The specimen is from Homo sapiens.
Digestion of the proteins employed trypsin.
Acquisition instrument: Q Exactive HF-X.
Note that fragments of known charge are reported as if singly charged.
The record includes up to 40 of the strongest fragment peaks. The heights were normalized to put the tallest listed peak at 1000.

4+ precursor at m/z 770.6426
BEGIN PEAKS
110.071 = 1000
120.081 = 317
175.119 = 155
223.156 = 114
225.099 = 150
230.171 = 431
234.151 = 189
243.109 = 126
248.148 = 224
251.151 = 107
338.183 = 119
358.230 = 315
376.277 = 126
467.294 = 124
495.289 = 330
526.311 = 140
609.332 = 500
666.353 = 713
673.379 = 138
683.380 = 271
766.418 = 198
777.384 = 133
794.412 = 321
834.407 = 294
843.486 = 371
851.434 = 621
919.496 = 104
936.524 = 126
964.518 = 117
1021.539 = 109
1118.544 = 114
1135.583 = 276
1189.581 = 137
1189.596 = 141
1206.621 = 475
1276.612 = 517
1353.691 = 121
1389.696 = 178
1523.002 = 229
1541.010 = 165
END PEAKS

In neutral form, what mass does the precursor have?
3078.541 Da, found by subtracting 1.00728 from the m/z and multiplying the difference by 4.

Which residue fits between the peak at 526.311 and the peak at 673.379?
Gap of 147.068 observed, consistent with residue mass 147.068 for phenylalanine (F).

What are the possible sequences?
  (+229.16)-GAHNGQGLGNAFLSHISAC(+57.02)DGIFHLTR [0.99]

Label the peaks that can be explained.
110.071 (immonium H) | 120.081 (immonium F) | 175.119 (y_1) | 223.156 (int(HI-CO)) | 225.099 (int(SH)) | 230.171 (cleaved tag) | 243.109 (int(GQG)) | 248.148 (b_3^2+) | 251.151 (int(HI)) | 338.183 (int(LSH)) | 358.230 (b_2) | 467.294 (a_3) | 495.289 (b_3) | 526.311 (y_4) | 609.332 (b_4) | 666.353 (b_5) | 673.379 (y_5) | 766.418 (a_6) | 777.384 (b_6-NH3) | 794.412 (b_6) | 834.407 (b_7-NH3) | 843.486 (y_7) | 851.434 (b_7) | 936.524 (a_8) | 964.518 (b_8) | 1021.539 (b_9) | 1118.544 (y_9) | 1135.583 (b_10) | 1189.581 (y_10) | 1189.596 (b_11-NH3) | 1206.621 (b_11) | 1276.612 (y_11) | 1353.691 (b_12) | 1389.696 (y_12)

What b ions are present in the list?
b2, b3, b4, b5, b6, b7, b8, b9, b10, b11 and b12.

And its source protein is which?
Obg-like ATPase 1 (OLA1, Q9NTK5), residues 99 to 125.

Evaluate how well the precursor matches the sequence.
Computed m/z 770.6425, giving +0.1 ppm error.

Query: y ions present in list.
y1, y4, y5, y7, y9, y10, y11 and y12.